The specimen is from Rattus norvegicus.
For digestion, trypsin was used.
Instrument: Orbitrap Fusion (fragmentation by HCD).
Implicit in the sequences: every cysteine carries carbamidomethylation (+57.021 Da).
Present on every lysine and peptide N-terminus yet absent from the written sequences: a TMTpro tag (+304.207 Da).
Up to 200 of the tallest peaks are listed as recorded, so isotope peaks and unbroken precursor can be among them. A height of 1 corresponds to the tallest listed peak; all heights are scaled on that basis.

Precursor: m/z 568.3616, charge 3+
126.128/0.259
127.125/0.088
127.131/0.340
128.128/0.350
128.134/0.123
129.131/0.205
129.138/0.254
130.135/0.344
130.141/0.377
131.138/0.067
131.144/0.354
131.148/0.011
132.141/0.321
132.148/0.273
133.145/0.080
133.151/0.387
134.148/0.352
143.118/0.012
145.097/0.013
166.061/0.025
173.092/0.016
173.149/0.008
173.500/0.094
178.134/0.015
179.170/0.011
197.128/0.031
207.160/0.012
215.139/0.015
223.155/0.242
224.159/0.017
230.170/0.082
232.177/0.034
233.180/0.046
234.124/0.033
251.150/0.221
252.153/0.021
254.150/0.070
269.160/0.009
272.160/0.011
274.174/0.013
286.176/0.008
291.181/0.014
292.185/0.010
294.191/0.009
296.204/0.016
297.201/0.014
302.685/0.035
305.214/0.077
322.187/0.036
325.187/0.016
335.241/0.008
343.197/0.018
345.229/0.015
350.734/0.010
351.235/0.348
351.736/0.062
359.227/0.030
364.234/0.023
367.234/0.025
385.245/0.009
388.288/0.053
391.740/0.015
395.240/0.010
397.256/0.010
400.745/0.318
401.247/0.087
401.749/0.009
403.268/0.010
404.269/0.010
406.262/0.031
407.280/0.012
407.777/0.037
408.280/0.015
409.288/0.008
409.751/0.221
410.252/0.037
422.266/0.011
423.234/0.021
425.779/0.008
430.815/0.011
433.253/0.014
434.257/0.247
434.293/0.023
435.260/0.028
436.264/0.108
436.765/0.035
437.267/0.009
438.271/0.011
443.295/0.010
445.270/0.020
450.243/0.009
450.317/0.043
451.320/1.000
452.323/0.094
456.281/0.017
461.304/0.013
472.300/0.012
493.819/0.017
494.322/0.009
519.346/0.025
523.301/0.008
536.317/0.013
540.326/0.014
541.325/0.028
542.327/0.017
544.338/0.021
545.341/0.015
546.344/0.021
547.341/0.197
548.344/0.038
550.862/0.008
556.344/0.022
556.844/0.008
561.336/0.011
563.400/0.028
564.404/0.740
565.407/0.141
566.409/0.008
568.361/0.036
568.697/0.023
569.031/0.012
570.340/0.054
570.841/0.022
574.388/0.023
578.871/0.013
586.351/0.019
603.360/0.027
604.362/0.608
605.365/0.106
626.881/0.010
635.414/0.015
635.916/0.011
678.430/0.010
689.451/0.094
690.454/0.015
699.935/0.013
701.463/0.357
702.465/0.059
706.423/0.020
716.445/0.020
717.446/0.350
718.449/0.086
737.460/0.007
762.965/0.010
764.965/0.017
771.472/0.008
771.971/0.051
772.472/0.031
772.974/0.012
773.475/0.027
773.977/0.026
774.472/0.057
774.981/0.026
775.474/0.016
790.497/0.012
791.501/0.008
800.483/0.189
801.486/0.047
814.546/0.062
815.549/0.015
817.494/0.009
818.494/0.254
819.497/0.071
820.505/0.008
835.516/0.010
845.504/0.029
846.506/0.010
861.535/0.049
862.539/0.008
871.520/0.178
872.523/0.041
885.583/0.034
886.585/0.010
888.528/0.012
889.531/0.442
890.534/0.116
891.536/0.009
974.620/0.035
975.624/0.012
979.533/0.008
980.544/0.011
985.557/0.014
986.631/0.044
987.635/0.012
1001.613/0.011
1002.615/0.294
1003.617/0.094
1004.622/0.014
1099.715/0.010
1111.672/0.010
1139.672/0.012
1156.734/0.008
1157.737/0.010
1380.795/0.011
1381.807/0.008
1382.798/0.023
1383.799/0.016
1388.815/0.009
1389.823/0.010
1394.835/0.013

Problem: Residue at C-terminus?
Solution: K (lysine).

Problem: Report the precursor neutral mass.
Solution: A neutral mass of 1702.063 Da follows from (m/z − 1.00728) × 3.

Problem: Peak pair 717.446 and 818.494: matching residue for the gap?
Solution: The distance between the peaks is 101.048, which fits the residue mass of threonine (T), 101.048.

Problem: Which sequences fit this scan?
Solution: ELGITALHIK
Confidence in the match: 99%

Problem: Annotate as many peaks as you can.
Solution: 126.128 reporter, 127.125 reporter, 127.131 reporter, 128.128 reporter, 128.134 reporter, 129.131 reporter, 129.138 reporter, 130.135 reporter, 130.141 reporter, 131.138 reporter, 131.144 reporter, 131.148 reporter, 132.141 reporter, 132.148 reporter, 133.145 reporter, 133.151 reporter, 134.148 reporter, 145.097 int TA-CO, 173.092 int TA, 197.128 int IT-H2O, 215.139 int IT, 223.155 int LH-CO, 224.159 int LH-CO 13C, 251.150 int LH, 252.153 int LH 13C, 254.150 int GIT-H2O, 272.160 int GIT, 286.176 int ITA, 305.214 intact tag, 322.187 int ALH, 343.197 int GITA, 351.235 y3++, 351.736 y3++ 13C, 364.234 int LHI, 385.245 int LGIT, 406.262 a1, 407.777 y4++, 408.280 y4++ 13C, 423.234 int TALH, 434.257 b1, 434.293 y1-NH3, 435.260 b1 13C, 443.295 y5++, 451.320 y1, 452.323 y1 13C, 493.819 y6++, 494.322 y6++ 13C, 519.346 a2, 547.341 b2, 548.344 b2 13C, 561.336 b8-H2O++, 564.404 y2, 565.407 y2 13C, 566.409 y2 13C2, 568.361 precursor+++, 568.697 precursor+++ 13C, 569.031 precursor+++ 13C2, 570.340 b8++, 570.841 b8++ 13C, 578.871 y8++, 586.351 b3-H2O, 604.362 b3, 605.365 b3 13C, 626.881 b9++, 635.414 y9++, 635.916 y9++ 13C, 689.451 a4, 690.454 a4 13C, 701.463 y3, 702.465 y3 13C, 717.446 b4, 718.449 b4 13C, 790.497 a5, 791.501 a5 13C, 800.483 b5-H2O, 801.486 b5-H2O 13C, 814.546 y4, 815.549 y4 13C, 818.494 b5, 819.497 b5 13C, 820.505 b5 13C2, 861.535 a6, 862.539 a6 13C, 871.520 b6-H2O, 872.523 b6-H2O 13C, 885.583 y5, 886.585 y5 13C, 889.531 b6, 890.534 b6 13C, 891.536 b6 13C2, 974.620 a7, 975.624 a7 13C, 986.631 y6, 987.635 y6 13C, 1002.615 b7, 1003.617 b7 13C, 1004.622 b7 13C2, 1099.715 y7, 1111.672 a8, 1139.672 b8, 1156.734 y8, 1157.737 y8 13C

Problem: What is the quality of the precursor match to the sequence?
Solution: The expected m/z is 568.3619, making the error -0.5 ppm.